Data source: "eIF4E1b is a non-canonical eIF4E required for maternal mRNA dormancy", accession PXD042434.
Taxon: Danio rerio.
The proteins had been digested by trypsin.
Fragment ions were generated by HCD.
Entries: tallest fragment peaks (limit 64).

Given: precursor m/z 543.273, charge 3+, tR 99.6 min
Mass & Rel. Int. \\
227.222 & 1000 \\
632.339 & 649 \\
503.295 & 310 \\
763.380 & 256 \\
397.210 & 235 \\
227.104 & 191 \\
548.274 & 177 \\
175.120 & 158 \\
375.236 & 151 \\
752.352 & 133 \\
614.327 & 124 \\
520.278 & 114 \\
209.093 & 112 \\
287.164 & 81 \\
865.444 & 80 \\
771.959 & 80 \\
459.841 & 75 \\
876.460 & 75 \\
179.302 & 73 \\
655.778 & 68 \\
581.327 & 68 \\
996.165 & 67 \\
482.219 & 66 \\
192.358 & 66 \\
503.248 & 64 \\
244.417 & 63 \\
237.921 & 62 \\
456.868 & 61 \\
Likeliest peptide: EPEPLADLMEQTVR
Assignment confidence: secure
Mods: none; Calculated monoisotopic mass: 1626.7923 Da; Share of listed intensity explained: 55%; Bonds covered: 7 of 13; Protein's organism: Danio rerio
What each peak is: 632.339 is y5, 503.295 is y4, 763.380 is y6, 397.210 is int. PLAD, 227.104 is b2, 548.274 is b5-H2O, 175.120 is y1, 375.236 is y3, 752.352 is b7, 614.327 is y5-H2O, 209.093 is b2-H2O, 876.460 is y7